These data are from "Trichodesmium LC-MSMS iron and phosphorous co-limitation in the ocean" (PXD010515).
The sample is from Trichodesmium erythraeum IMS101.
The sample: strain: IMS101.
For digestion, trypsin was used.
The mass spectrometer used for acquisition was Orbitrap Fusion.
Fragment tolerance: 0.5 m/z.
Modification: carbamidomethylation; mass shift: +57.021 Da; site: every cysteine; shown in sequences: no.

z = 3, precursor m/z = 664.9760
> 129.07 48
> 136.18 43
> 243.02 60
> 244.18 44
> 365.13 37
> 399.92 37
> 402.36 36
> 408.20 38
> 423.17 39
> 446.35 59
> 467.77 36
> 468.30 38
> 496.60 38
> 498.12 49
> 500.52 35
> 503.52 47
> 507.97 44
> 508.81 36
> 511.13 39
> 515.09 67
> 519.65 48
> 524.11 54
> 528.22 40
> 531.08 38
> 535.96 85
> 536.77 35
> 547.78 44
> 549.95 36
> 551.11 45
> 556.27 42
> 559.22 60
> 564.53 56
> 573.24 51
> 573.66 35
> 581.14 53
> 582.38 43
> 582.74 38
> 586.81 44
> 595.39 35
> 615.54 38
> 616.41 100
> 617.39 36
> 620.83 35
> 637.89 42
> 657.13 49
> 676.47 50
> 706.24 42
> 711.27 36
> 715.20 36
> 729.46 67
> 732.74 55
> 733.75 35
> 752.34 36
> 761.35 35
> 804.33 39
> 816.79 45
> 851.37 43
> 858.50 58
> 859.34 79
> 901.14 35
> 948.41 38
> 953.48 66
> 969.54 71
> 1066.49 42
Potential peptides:
* VCSQDQECQELGLGNKK	very likely, 90%
Error: +1.1 ppm
Cleavages seen: 4 of 16
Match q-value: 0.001
From protein: VWFA domain-containing protein (Tery_1976, Q113U7)
Order not fixed by the main ion series: V1-Q9, G12-L13, G14-K17
Peak annotations:
> 129.07 48 "y1-H2O"
> 136.18 43 "unknown"
> 243.02 60 "unknown"
> 244.18 44 "unknown"
> 365.13 37 "unknown"
> 399.92 37 "unknown"
> 402.36 36 "unknown"
> 408.20 38 "unknown"
> 423.17 39 "unknown"
> 446.35 59 "y4"
> 467.77 36 "unknown"
> 468.30 38 "unknown"
> 496.60 38 "unknown"
> 498.12 49 "unknown"
> 500.52 35 "unknown"
> 503.52 47 "unknown"
> 507.97 44 "unknown"
> 508.81 36 "unknown"
> 511.13 39 "unknown"
> 515.09 67 "unknown"
> 519.65 48 "unknown"
> 524.11 54 "unknown"
> 528.22 40 "unknown"
> 531.08 38 "unknown"
> 535.96 85 "unknown"
> 536.77 35 "unknown"
> 547.78 44 "unknown"
> 549.95 36 "unknown"
> 551.11 45 "unknown"
> 556.27 42 "unknown"
> 559.22 60 "y5 or b9-H2O^2"
> 564.53 56 "unknown"
> 573.24 51 "unknown"
> 573.66 35 "unknown"
> 581.14 53 "unknown"
> 582.38 43 "unknown"
> 582.74 38 "unknown"
> 586.81 44 "unknown"
> 595.39 35 "unknown"
> 615.54 38 "unknown"
> 616.41 100 "y6"
> 617.39 36 "y6 iso1"
> 620.83 35 "unknown"
> 637.89 42 "unknown"
> 657.13 49 "unknown"
> 676.47 50 "unknown"
> 706.24 42 "unknown"
> 711.27 36 "unknown"
> 715.20 36 "unknown"
> 729.46 67 "y7"
> 732.74 55 "unknown"
> 733.75 35 "unknown"
> 752.34 36 "unknown"
> 761.35 35 "unknown"
> 804.33 39 "unknown"
> 816.79 45 "unknown"
> 851.37 43 "unknown"
> 858.50 58 "y8"
> 859.34 79 "unknown"
> 901.14 35 "unknown"
> 948.41 38 "unknown"
> 953.48 66 "unknown"
> 969.54 71 "unknown"
> 1066.49 42 "unknown"